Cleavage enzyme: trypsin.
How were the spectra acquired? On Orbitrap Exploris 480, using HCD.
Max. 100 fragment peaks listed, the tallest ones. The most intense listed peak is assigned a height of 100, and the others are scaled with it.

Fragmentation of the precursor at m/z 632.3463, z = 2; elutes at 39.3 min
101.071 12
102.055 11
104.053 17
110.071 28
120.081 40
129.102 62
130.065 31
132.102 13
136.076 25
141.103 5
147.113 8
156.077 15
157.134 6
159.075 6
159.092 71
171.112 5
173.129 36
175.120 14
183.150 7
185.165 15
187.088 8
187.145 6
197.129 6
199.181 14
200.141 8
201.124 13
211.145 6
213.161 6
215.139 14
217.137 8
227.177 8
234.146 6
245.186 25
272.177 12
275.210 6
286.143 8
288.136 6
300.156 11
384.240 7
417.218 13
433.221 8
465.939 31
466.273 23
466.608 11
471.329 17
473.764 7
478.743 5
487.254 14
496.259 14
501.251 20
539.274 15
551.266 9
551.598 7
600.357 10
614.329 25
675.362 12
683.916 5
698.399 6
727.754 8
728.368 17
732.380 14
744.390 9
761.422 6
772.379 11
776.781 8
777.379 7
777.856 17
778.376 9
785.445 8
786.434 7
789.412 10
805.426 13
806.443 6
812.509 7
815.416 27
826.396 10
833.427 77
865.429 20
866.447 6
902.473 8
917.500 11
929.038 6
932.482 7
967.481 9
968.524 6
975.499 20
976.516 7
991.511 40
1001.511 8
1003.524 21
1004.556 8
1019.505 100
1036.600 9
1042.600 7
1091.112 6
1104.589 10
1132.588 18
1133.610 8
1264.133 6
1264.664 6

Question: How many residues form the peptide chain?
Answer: The peptide is 10 residues long.

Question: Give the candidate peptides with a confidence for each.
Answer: NLRQYGTWLI, firm

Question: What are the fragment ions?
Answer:
1019.51  b8
833.43  b7
159.09  imm(W)
991.51  a8
815.42  b7-H2O
136.08  imm(Y)
245.19  y2
501.25  b8-H2O 2+
1132.59  b9
732.38  b6
805.43  a7
132.10  y1
417.22  b7 2+
101.07  imm(Q)
675.36  b5
1104.59  a9
200.14  a2
227.18  y2-H2O
384.24  b3

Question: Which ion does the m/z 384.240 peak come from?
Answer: Assignment for m/z 384.240: b3, i.e. the first 3 residues (NLR), charge 1+.